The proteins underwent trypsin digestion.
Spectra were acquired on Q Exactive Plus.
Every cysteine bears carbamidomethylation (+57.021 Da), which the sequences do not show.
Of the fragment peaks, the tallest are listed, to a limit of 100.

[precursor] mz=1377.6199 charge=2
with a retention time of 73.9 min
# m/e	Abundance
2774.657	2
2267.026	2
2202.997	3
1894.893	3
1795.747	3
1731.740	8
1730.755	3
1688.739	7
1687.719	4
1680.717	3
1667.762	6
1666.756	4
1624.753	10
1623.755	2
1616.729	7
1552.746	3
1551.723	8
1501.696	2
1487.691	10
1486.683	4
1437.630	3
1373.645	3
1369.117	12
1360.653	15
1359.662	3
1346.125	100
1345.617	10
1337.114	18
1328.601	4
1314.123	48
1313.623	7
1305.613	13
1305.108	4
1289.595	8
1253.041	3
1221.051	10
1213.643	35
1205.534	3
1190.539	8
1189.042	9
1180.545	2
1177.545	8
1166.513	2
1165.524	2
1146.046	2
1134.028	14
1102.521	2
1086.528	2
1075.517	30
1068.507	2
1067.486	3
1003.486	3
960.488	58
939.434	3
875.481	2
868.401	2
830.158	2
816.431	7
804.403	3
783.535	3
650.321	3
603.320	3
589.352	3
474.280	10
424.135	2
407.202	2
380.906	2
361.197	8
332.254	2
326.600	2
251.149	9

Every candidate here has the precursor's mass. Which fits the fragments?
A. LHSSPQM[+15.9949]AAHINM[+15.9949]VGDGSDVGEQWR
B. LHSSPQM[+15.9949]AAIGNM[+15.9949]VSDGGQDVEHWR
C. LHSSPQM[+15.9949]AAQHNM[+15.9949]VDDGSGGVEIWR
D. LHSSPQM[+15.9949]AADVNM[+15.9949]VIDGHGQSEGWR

C = LHSSPQM[+15.9949]AAQHNM[+15.9949]VDDGSGGVEIWR. A count of matched b and y ions gives 7 for A, 6 for B, 15 for C and 7 for D.

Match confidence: 99%
Fragment assignments: y9+ = 960.488 | y10+ = 1075.517 | p-NH3++ = 1369.117 | p-CH4SO++ = 1345.617 | y3+ = 474.280 | b2+ = 251.149 | y12+ = 1289.595 | y11+ = 1190.539 | y2+ = 361.197 | y7+ = 816.431 | y14-CH4SO+ = 1486.683 | y15+ = 1687.719 | b10+ = 1067.486 | b10-CH4SO+ = 1003.486 | b16-CH4SO+ = 1730.755 | b6+ = 650.321 | b9+ = 939.434 | y4+ = 603.320 | y21++ = 1165.524 | b4-H2O+ = 407.202 | b8+ = 868.401